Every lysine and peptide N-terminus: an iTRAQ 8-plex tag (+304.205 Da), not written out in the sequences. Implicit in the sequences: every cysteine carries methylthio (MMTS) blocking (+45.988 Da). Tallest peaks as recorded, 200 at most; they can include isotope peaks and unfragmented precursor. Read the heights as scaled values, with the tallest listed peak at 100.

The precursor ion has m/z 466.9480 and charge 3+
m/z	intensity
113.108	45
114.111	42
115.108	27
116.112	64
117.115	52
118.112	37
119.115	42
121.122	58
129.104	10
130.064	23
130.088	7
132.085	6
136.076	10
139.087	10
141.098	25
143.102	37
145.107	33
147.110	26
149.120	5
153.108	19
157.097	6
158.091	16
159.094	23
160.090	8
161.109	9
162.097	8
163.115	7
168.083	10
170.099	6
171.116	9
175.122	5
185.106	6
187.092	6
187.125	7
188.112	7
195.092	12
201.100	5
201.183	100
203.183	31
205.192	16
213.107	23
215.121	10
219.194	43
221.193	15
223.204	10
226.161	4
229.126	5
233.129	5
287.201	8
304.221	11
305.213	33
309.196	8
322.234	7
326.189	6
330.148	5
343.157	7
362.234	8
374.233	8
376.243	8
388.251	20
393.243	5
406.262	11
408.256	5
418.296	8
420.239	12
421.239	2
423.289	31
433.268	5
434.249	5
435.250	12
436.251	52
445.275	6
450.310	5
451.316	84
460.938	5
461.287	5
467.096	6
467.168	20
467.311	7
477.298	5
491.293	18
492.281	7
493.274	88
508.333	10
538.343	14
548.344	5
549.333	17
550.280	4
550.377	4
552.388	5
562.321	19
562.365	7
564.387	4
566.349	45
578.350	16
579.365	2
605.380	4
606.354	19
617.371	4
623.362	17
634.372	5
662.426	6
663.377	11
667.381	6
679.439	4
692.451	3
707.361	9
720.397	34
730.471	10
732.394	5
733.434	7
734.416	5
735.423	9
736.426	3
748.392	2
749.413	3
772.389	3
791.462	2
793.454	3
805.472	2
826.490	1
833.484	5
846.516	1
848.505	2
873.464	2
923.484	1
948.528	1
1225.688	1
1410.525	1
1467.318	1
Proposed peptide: MGIGGLDK
Probability correct: 99%
Chemical formula: C47[13C]14H107N15[15N]2O17S | Calculated monoisotopic mass: 1397.8162 Da | Explained intensity: 41% | Bond coverage: 7 of 7 | Protein match: Vesicle-fusing ATPase (NSF, P46459) | Location: 218-225 | Taxon: Homo sapiens | Observed mass: 1397.822 Da | Residues whose order the peaks leave open: none
Marked peaks:
ion	m/z
reporter ion	113.108
reporter ion	114.111
reporter ion	115.108
reporter ion	116.112
reporter ion	117.115
reporter ion	118.112
reporter ion	119.115
reporter ion	121.122
y1^2	226.161
cleaved tag	305.213
int(GGLD)	343.157
a1	408.256
b1	436.251
y1	451.316
prec-H2O^3	460.938
b2	493.274
y2	566.349
b3	606.354
b4	663.377
b5	720.397
b6	833.484

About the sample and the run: This sample is of Homo sapiens origin. The sample: strain: Calu-3; material: cells. Digested with trypsin. Instrument of acquisition: TripleTOF 5600.